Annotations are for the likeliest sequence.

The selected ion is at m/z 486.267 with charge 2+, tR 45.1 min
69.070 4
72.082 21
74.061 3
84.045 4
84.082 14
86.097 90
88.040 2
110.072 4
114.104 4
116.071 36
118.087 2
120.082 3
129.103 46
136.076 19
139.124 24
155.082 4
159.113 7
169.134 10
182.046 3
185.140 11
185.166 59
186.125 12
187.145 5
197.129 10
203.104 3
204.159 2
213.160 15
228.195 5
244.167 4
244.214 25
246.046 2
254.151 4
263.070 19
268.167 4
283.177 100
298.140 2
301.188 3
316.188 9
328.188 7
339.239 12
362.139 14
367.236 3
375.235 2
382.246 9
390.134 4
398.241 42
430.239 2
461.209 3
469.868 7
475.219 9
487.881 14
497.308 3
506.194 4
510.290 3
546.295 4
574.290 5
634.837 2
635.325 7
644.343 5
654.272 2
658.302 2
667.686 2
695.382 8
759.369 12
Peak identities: 116.071 y1 +P | 244.167 y2 +K | 301.188 y3 +G | 398.241 y4 +P | 497.308 y5 +V | 644.343 y6 +M[+15.9949] | 759.369 y7 +D | 213.160 b2 +IV | 328.188 b3 +D | 475.219 b4 +M[+15.9949] | 574.290 b5 +V | 283.177 y3-H2O | 510.290 b5-CH4SO | 185.166 a2 | 546.295 a5 | 254.151 int(VPG) | 362.139 int(VDM[+15.9949]) | 382.246 int(VPGK) | 461.209 int(VDM[+15.9949]V) | 72.082 imm V | 84.082 imm K-NH3 | 86.097 imm L/I | 88.040 imm D
Leading candidate: IVDM[+15.9949]VPGKP
Confidence in the match: 0.99
Modifications: oxidation on M4 | Chemical formula: C43H74N10O13S | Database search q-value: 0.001 | Order taken from the database: I1-V2

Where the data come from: The origin of the sample is Homo sapiens. Sample conditions: extract: MHC class I immunoprecipitated peptides. The peptides under study were measured in the absence of a protease digestion step. Acquired on orbitrap.